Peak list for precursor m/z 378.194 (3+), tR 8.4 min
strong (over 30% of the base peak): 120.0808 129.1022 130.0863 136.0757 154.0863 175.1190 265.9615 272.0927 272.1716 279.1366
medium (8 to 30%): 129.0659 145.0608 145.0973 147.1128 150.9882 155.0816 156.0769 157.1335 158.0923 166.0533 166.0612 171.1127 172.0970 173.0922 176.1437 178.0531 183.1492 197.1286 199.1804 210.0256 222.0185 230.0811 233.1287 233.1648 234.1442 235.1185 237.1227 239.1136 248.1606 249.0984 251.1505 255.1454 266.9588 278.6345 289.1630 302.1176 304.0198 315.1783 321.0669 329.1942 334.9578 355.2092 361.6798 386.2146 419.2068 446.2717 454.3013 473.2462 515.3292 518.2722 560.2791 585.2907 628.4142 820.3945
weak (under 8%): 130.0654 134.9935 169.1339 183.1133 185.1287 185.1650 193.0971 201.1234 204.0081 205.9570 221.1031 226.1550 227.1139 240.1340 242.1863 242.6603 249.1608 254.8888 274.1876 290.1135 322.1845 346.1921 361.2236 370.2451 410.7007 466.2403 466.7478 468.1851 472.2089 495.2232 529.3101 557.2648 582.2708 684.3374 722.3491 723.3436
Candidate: AEPLHLC[+57.0215]HR
Probability correct: 75%
Close rivals: something else (confidence 25%)
Observed mass: 1131.560 Da
Interpreted peaks: 158.09 = y1-NH3, 173.09 = a2, 175.12 = y1, 322.18 = b6-H2O++, 361.68 = y5++, 466.75 = y7++, 472.21 = y3, 585.29 = y4, 722.35 = y5

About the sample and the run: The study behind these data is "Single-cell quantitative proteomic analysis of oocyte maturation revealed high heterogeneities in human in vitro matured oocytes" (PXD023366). The material is from Homo sapiens. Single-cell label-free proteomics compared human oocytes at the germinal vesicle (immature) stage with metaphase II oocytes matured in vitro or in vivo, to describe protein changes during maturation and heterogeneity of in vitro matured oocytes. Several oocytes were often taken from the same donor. Recorded for this sample: material: oocyte (single cell); time: germinal vesicle stage; treatment: none (immature). The digesting enzyme was trypsin. Instrument used: Q Exactive HF. Fragmentation used: HCD.